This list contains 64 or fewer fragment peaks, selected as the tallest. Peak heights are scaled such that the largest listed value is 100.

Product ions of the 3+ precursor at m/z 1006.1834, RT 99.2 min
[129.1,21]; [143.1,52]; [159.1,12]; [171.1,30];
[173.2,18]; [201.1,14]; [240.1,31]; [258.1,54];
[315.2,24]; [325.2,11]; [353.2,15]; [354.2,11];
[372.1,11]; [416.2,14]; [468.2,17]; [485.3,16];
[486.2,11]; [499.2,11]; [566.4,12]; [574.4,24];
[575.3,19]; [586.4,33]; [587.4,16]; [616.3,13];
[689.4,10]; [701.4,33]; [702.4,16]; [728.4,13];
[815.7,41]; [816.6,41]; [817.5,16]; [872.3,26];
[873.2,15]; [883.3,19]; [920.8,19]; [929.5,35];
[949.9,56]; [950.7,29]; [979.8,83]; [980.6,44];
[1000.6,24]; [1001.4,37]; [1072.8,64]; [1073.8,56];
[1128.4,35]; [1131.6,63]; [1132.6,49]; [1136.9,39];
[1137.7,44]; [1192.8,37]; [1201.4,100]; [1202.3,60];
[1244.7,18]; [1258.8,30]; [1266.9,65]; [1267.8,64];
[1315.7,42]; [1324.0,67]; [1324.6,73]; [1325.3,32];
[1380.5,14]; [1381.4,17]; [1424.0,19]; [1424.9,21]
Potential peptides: {"GISLNMEQWSQLKEQISDIDDAVRKL": "99%"}
Modifications: none; Molecular formula: C130H214N36O44S; Calculated monoisotopic mass: 3015.5335 Da; Intensity explained: 52%; Bond coverage: 16 of 25; Order taken from the database: G1-I2, S10-Q11, K13-Q15, S17-D18, I19-D20, A22-V23, R24-L26
Peak labels: y3 416.2 | y5 586.4 | y6 701.4 | y8 929.5 | y10 1131.6 | y10 2+ 566.4 | y11 1244.7 | y14 2+ 815.7 | y15 2+ 872.3 | y17 2+ 979.8 | y18 2+ 1072.8 | y19 2+ 1136.9 | y20 2+ 1201.4 | y21 2+ 1266.9 | y22 2+ 1324.0 | y23 2+ 1380.5 | y23 3+ 920.8 | y24 2+ 1424.0 | b2 171.1 | b3 258.1 | b5 485.3 | b6 616.3 | b3-H2O 240.1 | b4-H2O 353.2 | b5-NH3 468.2 | a2 143.1 | Imm-W 159.1 | y5 isotope 587.4 | y6 isotope 702.4 | y10 isotope 1132.6

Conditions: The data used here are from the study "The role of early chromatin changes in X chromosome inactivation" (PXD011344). Material from Mus musculus was analysed. Experimental condition: strain: TX1072 female embryonic stem cell line or derived clone; material: embryonic stem cell nuclear extract; extract: anti-FLAG immunoprecipitation, on-bead digest. Digested with trypsin. The spectra come from Orbitrap Fusion, and fragmentation was by HCD. MS2 resolution: low (0.5 m/z tolerance).